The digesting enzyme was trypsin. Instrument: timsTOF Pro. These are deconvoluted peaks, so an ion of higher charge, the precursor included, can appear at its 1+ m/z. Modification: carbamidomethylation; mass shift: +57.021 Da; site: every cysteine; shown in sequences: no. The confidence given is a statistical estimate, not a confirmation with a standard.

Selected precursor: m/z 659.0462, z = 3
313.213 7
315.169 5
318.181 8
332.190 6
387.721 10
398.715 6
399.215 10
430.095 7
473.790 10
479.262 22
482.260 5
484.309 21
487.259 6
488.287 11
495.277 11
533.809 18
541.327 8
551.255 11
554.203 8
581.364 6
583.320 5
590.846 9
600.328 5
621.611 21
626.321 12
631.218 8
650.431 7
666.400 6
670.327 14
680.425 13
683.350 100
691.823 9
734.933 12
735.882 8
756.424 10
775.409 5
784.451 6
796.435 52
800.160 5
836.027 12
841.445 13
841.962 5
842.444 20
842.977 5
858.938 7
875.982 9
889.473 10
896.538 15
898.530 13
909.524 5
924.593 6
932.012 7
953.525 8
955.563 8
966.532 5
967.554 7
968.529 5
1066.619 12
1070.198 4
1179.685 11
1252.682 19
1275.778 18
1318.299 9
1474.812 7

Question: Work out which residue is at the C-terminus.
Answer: Lysine (K).

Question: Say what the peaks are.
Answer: y3-NH3 = 315.169; int LGF = 318.181; y3 = 332.190; y7^2+ = 398.715; y4 = 479.262; b4 = 484.309; b10^2+ = 533.809; b5 = 581.364; y5 = 626.321; b13-H2O^2+ = 666.400; b6 = 680.425; y6 = 683.350; y7 = 796.435; y8 = 909.524; y9 = 966.532; b10 = 1066.619; b11 = 1179.685; b12-NH3 = 1275.778; y14-NH3 = 1474.812

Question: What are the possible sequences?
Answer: ILKEPVTDIGLLGFFQGK (confident, 99%)

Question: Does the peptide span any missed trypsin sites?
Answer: After K3; 1 in total.